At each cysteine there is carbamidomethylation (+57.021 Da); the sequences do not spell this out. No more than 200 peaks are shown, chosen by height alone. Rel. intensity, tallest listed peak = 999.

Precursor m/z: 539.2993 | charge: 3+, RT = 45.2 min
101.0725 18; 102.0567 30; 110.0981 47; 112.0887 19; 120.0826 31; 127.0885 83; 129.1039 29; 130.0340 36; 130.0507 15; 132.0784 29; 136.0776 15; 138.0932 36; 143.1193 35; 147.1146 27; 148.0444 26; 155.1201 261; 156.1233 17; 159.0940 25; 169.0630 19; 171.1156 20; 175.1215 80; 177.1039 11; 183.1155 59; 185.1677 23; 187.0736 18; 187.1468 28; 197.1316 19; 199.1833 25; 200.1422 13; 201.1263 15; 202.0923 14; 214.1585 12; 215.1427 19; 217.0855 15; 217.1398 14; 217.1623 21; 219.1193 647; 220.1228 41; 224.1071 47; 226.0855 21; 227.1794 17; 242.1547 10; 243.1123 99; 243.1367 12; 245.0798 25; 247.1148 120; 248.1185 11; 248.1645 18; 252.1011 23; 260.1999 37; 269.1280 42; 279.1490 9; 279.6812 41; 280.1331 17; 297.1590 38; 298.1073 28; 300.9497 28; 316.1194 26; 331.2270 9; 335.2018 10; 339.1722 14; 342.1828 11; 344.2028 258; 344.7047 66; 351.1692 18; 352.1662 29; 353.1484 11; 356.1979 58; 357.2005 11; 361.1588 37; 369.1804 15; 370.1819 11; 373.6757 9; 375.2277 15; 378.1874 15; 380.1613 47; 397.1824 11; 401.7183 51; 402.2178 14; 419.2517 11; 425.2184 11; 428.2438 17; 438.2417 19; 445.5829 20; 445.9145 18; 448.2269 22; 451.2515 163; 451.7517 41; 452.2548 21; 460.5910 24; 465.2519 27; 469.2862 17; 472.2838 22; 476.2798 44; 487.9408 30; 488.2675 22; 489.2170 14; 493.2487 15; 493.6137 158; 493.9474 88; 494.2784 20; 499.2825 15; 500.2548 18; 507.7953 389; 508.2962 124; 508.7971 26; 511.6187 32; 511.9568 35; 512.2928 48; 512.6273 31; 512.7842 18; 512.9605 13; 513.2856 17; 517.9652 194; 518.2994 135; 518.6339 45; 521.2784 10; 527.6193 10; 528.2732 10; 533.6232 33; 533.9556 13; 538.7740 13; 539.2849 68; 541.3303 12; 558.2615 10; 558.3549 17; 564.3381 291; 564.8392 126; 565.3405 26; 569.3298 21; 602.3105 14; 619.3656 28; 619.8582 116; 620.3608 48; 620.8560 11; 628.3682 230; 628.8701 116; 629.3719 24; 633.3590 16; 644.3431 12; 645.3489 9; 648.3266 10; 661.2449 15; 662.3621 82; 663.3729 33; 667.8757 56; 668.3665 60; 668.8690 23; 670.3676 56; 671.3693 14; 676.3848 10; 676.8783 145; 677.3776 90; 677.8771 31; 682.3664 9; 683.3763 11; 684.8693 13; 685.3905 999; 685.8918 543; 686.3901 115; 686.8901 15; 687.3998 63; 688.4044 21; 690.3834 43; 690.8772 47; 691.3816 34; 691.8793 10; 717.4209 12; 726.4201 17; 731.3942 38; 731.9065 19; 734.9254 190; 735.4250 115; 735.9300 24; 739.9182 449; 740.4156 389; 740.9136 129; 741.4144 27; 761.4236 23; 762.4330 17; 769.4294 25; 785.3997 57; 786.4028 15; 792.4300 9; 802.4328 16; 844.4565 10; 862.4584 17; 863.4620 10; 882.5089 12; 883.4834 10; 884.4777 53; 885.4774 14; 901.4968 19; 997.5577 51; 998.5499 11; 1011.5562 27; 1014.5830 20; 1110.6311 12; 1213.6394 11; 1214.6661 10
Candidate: M[Oxidation]VNQIIVDELNRR
Est. probability: 99%
Formula: C67H118N22O22S
Monoisotopic mass: 1614.8512 Da
Precursor error: +15.4 ppm
Share of listed intensity explained: 62%
Bond coverage: 11 of 12
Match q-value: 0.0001
Source protein: Aspartyl/glutamyl-tRNA(Asn/Gln) amidotransferase subunit B (gatB, A0A1D2LXJ6)
What each peak is: 175.12 y1, 331.23 y2, 558.35 y4, 279.68 y4(2+), 344.20 y5(2+), 802.43 y6, 401.72 y6(2+), 901.50 y7, 451.25 y7(2+), 1014.58 y8, 507.80 y8(2+), 564.34 y9(2+), 628.37 y10(2+), 685.39 y11(2+), 734.93 y12(2+), 247.11 b2, 361.16 b3, 489.22 b4, 602.31 b5, 428.24 y3-17, 541.33 y4-17, 670.37 y5-17, 335.20 y5-18(2+), 785.40 y6-17, 883.48 y7-18, 884.48 y7-17, 997.56 y8-17, 499.28 y8-17(2+), 619.37 y10-18(2+), 619.86 y10-17(2+), 676.38 y11-18(2+), 676.88 y11-17(2+), 183.12 b2-64, 297.16 b3-64, 425.22 b4-64, 219.12 a2, 517.97 p-64(3+), 533.62 p-17(3+), 199.18 II-28 internal, 214.16 QI-28 internal, 215.14 EL-28 internal, 227.18 II internal, 242.15 QI internal, 243.11 NQ internal, 243.14 EL internal, 245.08 DE internal, 342.18 VNQ internal, 356.20 NQI internal, 469.29 NQII internal, 513.29 ELNR internal, 101.07 immonium Q, 102.06 immonium E, 112.09 immonium R-17, 220.12 a2+i, 248.12 b2+i, 344.70 y5(2+)+i, 357.20 NQI internal+i, 402.22 y6(2+)+i, 451.75 y7(2+)+i, 452.25 y7(2+)+2i, 508.30 y8(2+)+i, 508.80 y8(2+)+2i, 518.30 p-64(3+)+i, 518.63 p-64(3+)+2i, 533.96 p-17(3+)+i, 564.84 y9(2+)+i, 565.34 y9(2+)+2i, 620.36 y10-17(2+)+i, 628.87 y10(2+)+i, 629.37 y10(2+)+2i, 671.37 y5-17+i, 677.38 y11-17(2+)+i, 677.88 y11-17(2+)+2i, 685.89 y11(2+)+i, 686.39 y11(2+)+2i, 686.89 y11(2+)+3i, 735.43 y12(2+)+i, 735.93 y12(2+)+2i, 786.40 y6-17+i, 885.48 y7-17+i
Looks chimeric with: DTCHFILSGDPVEK, 3+, precursor 539.93. Ions: 147.11 y1, 217.09 b2, 375.23 y3, 472.28 y4, 661.24 b5, 844.46 y8

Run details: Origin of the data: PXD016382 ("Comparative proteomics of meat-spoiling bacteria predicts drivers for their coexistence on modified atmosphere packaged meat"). Recorded for this sample: material: bacterial cells; medium: meat simulation medium; time: exponential growth phase. Protease for the digest: trypsin. Spectra were acquired by HCD fragmentation; the instrument was Q Exactive HF-X.